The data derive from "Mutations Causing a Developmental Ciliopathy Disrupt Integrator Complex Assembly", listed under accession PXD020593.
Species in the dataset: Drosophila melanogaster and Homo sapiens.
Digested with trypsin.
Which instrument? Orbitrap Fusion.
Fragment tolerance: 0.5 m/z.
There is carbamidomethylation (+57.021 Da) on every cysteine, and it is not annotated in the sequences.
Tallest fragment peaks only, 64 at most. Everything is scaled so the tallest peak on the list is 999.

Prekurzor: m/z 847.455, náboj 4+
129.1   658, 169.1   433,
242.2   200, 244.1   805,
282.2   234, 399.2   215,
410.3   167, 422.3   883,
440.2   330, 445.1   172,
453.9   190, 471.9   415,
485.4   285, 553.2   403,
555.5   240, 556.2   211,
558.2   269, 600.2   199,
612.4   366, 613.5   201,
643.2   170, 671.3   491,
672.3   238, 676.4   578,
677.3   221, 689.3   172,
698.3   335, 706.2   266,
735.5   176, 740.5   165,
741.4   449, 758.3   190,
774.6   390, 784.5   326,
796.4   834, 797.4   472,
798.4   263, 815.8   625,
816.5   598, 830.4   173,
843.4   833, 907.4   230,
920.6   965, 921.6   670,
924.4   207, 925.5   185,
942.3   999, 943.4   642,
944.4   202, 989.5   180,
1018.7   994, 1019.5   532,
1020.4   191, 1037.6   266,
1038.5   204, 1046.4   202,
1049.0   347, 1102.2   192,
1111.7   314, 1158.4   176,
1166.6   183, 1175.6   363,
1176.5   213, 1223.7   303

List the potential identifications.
{"KGYEEVHVPALKPVPFDANEELQPVDKLPK": "99%"}

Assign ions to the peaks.
mz,ion
244.1,y2 +PK
485.4,y4 +KL
600.2,y5 +D
796.4,y7 +PV
1037.6,y9 +LQ
1166.6,y10 +E
920.6,y16(2+)
1018.7,y18(2+) +PV
706.2,b6
843.4,b7 +H
422.3,b7(2+)
942.3,b8 +V
471.9,b8(2+)
556.2,b10(2+) +PA
612.4,b11(2+) +L
676.4,b12(2+) +K
774.6,b14(2+) +PV
989.5,b18(2+)
1046.4,b19(2+) +N
698.3,b19(3+)
1175.6,b21(2+) +EE
129.1,y1-H2O
907.4,y8-NH3
689.3,b6-NH3
1102.2,b20-H2O(2+)
741.4,b20(3+) or y13(2+)
924.4,y8 or b8-H2O
1223.7,b11 or y22(2+)
797.4,y7 isotope
943.4,b8 isotope
1038.5,y9 isotope

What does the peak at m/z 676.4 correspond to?
m/z 676.4 = b12(2+); the first 12 residues (KGYEEVHVPALK), charge 2+.